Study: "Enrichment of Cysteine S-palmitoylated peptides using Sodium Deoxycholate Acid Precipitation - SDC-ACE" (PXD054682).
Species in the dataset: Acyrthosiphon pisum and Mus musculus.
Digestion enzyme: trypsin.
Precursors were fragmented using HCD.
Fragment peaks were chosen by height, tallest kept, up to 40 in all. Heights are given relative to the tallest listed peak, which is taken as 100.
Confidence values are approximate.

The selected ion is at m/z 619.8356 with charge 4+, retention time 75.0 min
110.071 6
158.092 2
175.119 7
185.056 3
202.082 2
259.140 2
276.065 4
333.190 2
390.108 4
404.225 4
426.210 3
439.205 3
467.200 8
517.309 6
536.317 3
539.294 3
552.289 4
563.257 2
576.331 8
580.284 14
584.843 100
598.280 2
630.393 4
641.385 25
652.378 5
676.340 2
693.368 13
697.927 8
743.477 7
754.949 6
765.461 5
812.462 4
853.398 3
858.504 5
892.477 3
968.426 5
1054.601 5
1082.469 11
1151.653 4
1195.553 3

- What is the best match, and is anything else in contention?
  1. SNQHLIC(+57.02)DNLLPGRDLLLQTR (0.99)

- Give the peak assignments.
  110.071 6 immonium H
158.092 2 y1-NH3
175.119 7 y1
185.056 3 b2-NH3
202.082 2 b2
259.140 2 y2-NH3
276.065 4 internal C(+57.02)D
333.190 2 ?
390.108 4 internal C(+57.02)DN
404.225 4 y3
426.210 3 internal PGRD
439.205 3 a4
467.200 8 b4
517.309 6 y4
536.317 3 y9++
539.294 3 internal PGRDL
552.289 4 a5
563.257 2 b5-NH3
576.331 8 y10-NH3++
580.284 14 b5
584.843 100 y10++
598.280 2 b10++
630.393 4 y5
641.385 25 y11++
652.378 5 internal PGRDLL
676.340 2 b6-NH3
693.368 13 b6
697.927 8 y12++
743.477 7 y6
754.949 6 y13++
765.461 5 ?
812.462 4 y14++
853.398 3 b7
858.504 5 y7
892.477 3 y15++
968.426 5 b8
1054.601 5 y9-NH3
1082.469 11 b9
1151.653 4 y10-NH3
1195.553 3 b10

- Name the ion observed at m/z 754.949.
  The m/z 754.949 peak is y13++, meaning the last 13 residues (NLLPGRDLLLQTR), charge 2+.

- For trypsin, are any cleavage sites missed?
  Cleavage did not occur after R14; the total is 1.